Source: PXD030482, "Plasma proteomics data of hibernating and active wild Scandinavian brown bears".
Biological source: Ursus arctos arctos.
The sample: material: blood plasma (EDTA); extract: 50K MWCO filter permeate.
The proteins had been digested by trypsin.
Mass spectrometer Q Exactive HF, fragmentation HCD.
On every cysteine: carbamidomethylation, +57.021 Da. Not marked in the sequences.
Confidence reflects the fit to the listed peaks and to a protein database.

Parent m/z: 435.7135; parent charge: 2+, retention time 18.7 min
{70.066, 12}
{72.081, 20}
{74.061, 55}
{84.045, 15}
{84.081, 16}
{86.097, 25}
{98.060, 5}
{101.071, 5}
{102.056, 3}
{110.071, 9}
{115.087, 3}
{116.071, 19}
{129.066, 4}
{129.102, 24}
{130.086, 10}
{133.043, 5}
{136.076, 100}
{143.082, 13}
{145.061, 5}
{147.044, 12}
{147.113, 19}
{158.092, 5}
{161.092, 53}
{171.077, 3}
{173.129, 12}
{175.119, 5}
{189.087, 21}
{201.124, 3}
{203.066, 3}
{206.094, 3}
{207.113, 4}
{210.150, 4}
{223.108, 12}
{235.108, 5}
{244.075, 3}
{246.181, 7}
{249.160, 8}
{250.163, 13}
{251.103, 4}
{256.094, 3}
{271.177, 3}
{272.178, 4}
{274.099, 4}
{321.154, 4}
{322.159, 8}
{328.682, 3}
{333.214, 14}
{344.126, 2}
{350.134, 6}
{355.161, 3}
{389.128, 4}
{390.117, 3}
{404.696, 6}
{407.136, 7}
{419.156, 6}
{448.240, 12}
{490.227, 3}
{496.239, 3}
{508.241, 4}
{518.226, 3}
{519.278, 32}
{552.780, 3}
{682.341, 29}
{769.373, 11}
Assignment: TSYADSVK
Probability: 0.99
Modifications: none | Molecular formula: C37H59N9O15 | Calculated mass: 869.4131 Da | Intensity explained: 64% | Bonds covered: 7 of 7 | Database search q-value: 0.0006 | Precursor neutral mass: 869.412 Da | Termini: one end was not made by the enzyme
Annotation: imm. Y = 136.076, a1 = 74.061, a2 = 161.092, y5 = 519.278, y6 = 682.341, y1-H2O = 129.102, b2 = 189.087, imm. V = 72.081, y1 = 147.113, imm. K-NH3 = 84.081, y3 = 333.214, y4 = 448.240, SY-CO internal = 223.108, y7 = 769.373, y1-NH3 = 130.086, y2 = 246.181, YAD internal = 350.134, YA internal = 235.108, YA-CO internal = 207.113, SY internal = 251.103, b2-H2O = 171.077, DS internal = 203.066